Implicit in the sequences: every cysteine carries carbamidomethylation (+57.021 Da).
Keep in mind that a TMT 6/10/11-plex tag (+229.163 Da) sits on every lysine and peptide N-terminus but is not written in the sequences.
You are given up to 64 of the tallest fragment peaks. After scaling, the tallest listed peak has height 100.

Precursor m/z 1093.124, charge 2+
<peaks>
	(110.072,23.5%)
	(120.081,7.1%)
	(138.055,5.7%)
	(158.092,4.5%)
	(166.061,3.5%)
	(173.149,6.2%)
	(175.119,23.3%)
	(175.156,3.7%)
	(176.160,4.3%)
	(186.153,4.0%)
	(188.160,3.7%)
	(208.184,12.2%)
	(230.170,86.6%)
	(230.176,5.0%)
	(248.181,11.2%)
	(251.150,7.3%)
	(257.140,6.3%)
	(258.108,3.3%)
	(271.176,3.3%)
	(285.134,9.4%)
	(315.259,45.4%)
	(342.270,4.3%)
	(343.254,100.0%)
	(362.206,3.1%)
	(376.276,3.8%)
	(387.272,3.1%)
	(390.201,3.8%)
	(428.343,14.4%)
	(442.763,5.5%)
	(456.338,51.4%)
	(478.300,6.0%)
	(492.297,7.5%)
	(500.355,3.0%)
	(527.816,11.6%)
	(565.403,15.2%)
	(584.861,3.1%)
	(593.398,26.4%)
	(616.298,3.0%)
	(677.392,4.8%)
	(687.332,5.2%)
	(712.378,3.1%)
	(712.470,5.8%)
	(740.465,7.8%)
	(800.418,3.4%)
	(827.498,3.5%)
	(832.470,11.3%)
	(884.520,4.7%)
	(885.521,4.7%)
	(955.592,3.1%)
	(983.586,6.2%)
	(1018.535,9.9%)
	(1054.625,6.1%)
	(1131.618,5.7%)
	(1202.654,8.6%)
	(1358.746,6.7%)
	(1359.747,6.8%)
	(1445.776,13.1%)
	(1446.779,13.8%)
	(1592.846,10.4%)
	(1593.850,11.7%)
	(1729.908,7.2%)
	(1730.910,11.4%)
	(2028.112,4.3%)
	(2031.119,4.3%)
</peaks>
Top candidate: LIHFSGVALGEACTIVLR - very high, 99%
Modified residues: only the fixed ones | Molecular formula: C96[13C]4H166N25[15N]O26S | Calculated mass: 2184.2292 Da | Explained intensity: 82% | Taxon: Homo sapiens | Order not shown by the fragments: G10-E11, A12-T14, V16-L17
Peak assignments:
<peaks>
	(110.072,23.5%) "H immonium"
	(120.081,7.1%) "F immonium"
	(138.055,5.7%) "?"
	(158.092,4.5%) "y1-17"
	(166.061,3.5%) "?"
	(173.149,6.2%) "?"
	(175.119,23.3%) "y1"
	(175.156,3.7%) "?"
	(176.160,4.3%) "?"
	(186.153,4.0%) "?"
	(188.160,3.7%) "?"
	(208.184,12.2%) "?"
	(230.170,86.6%) "intact tag"
	(230.176,5.0%) "?"
	(248.181,11.2%) "?"
	(251.150,7.3%) "int(IH)"
	(257.140,6.3%) "int(HF-28)"
	(258.108,3.3%) "int(GEA)"
	(271.176,3.3%) "y2-17"
	(285.134,9.4%) "int(HF)"
	(315.259,45.4%) "a1"
	(342.270,4.3%) "?"
	(343.254,100.0%) "b1"
	(362.206,3.1%) "?"
	(376.276,3.8%) "?"
	(387.272,3.1%) "y3"
	(390.201,3.8%) "?"
	(428.343,14.4%) "a2"
	(442.763,5.5%) "?"
	(456.338,51.4%) "b2"
	(478.300,6.0%) "?"
	(492.297,7.5%) "?"
	(500.355,3.0%) "y4"
	(527.816,11.6%) "?"
	(565.403,15.2%) "a3"
	(584.861,3.1%) "?"
	(593.398,26.4%) "b3"
	(616.298,3.0%) "?"
	(677.392,4.8%) "b11^2"
	(687.332,5.2%) "?"
	(712.378,3.1%) "?"
	(712.470,5.8%) "a4"
	(740.465,7.8%) "b4"
	(800.418,3.4%) "?"
	(827.498,3.5%) "b5"
	(832.470,11.3%) "y7"
	(884.520,4.7%) "b6"
	(885.521,4.7%) "b6 M+1"
	(955.592,3.1%) "a7"
	(983.586,6.2%) "b7"
	(1018.535,9.9%) "y9"
	(1054.625,6.1%) "b8"
	(1131.618,5.7%) "y10"
	(1202.654,8.6%) "y11"
	(1358.746,6.7%) "y13"
	(1359.747,6.8%) "y13 M+1"
	(1445.776,13.1%) "y14"
	(1446.779,13.8%) "y14 M+1"
	(1592.846,10.4%) "y15"
	(1593.850,11.7%) "y15 M+1"
	(1729.908,7.2%) "y16"
	(1730.910,11.4%) "y16 M+1"
	(2028.112,4.3%) "?"
	(2031.119,4.3%) "?"
</peaks>

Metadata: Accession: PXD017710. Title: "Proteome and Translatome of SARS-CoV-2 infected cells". Species of origin: Homo sapiens. Conditions of this sample: run type: fraction series; material: cells; fraction: 8. The digest was prepared with trypsin. The measurements used Q Exactive HF as the mass spectrometer and HCD for fragmentation.